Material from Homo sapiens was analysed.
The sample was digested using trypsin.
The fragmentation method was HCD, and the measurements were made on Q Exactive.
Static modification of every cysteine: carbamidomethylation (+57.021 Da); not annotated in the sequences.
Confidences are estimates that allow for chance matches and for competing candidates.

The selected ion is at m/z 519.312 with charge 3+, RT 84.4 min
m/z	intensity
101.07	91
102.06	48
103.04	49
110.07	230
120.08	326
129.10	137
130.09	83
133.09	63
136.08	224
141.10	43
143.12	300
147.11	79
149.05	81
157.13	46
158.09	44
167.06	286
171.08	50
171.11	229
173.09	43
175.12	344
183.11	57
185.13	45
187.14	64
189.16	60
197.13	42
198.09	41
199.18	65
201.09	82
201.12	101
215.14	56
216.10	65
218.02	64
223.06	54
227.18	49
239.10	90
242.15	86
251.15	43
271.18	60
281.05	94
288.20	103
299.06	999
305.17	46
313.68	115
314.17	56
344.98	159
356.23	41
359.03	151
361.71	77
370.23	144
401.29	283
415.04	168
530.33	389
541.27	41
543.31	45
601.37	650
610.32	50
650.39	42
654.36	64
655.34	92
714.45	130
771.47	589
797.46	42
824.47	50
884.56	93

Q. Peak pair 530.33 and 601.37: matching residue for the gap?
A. A gap of 71.04 fits alanine (A), residue mass 71.04.

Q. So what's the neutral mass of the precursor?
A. Subtract 1.00728 from the m/z and multiply the result by 3: 1554.914 Da.

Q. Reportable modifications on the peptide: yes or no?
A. Yes, a diglycine remnant of ubiquitin on K4.

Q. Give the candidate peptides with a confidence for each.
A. QSTK[GG]LLGLAELLR (confidence 99%)

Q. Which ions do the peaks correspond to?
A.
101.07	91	a1
102.06	48	imm(E)
103.04	49	?
110.07	230	?
120.08	326	?
129.10	137	?
130.09	83	?
133.09	63	?
136.08	224	?
141.10	43	?
143.12	300	?
147.11	79	?
149.05	81	?
157.13	46	?
158.09	44	y1-NH3
167.06	286	?
171.08	50	?
171.11	229	?
173.09	43	?
175.12	344	y1
183.11	57	?
185.13	45	?
187.14	64	?
189.16	60	?
197.13	42	?
198.09	41	b2-H2O
199.18	65	?
201.09	82	?
201.12	101	?
215.14	56	?
216.10	65	b2
218.02	64	?
223.06	54	?
227.18	49	?
239.10	90	?
242.15	86	internal-GLA
251.15	43	?
271.18	60	y2-NH3
281.05	94	?
288.20	103	y2
299.06	999	?
305.17	46	?
313.68	115	?
314.17	56	?
344.98	159	?
356.23	41	?
359.03	151	?
361.71	77	?
370.23	144	?
401.29	283	y3
415.04	168	?
530.33	389	y4
541.27	41	b4-H2O
543.31	45	?
601.37	650	y5
610.32	50	?
650.39	42	?
654.36	64	b5-H2O
655.34	92	b5-NH3
714.45	130	y6
771.47	589	y7
797.46	42	?
824.47	50	b7-H2O
884.56	93	y8

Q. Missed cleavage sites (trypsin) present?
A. Zero missed sites.

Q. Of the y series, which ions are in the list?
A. y1, y2, y3, y4, y5, y6, y7 and y8.

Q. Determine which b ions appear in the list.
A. b2.

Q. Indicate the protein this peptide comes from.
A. NBAS subunit of NRZ tethering complex (NBAS, A2RRP1), residues 1258 to 1270.